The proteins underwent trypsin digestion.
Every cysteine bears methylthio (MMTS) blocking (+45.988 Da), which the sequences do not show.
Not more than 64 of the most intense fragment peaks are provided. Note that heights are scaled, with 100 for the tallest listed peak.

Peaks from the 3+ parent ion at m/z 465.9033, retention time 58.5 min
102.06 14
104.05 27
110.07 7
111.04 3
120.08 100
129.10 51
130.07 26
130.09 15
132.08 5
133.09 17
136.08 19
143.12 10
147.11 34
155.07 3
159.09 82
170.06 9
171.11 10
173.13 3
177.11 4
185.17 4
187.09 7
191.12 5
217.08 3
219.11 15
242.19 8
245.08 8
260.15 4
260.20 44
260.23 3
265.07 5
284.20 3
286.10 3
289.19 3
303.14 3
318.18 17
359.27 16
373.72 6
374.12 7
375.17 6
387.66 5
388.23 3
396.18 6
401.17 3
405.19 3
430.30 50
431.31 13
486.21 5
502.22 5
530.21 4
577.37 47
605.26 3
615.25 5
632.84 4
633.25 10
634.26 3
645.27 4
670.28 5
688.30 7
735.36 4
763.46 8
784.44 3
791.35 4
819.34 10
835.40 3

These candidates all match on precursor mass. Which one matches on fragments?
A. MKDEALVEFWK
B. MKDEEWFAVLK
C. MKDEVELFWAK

B, peptide MKDEEWFAVLK.

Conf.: high, 99%
Labelled peaks:
y1: 147.11
y2: 260.20
y3: 359.27
y4: 430.30
y5: 577.37
y5^2: 289.19
y6: 763.46
y10^2: 632.84
b2: 260.15
b3: 375.17
b6: 819.34
y1-H2O: 129.10
y1-NH3: 130.09
y2-H2O: 242.19
y6-NH3^2: 373.72
b4-H2O: 486.21
b5-H2O: 615.25
b6-H2O^2: 401.17
a6: 791.35
AV-CO internal: 143.12
AV internal: 171.11
FA-CO internal: 191.12
DE-CO internal: 217.08
FA internal: 219.11
DE internal: 245.08
AVL internal: 284.20
FAV internal: 318.18
DEE internal: 374.12
WFA internal: 405.19
KDEE internal: 502.22
E immonium: 102.06
M immonium: 104.05
F immonium: 120.08
W immonium: 159.09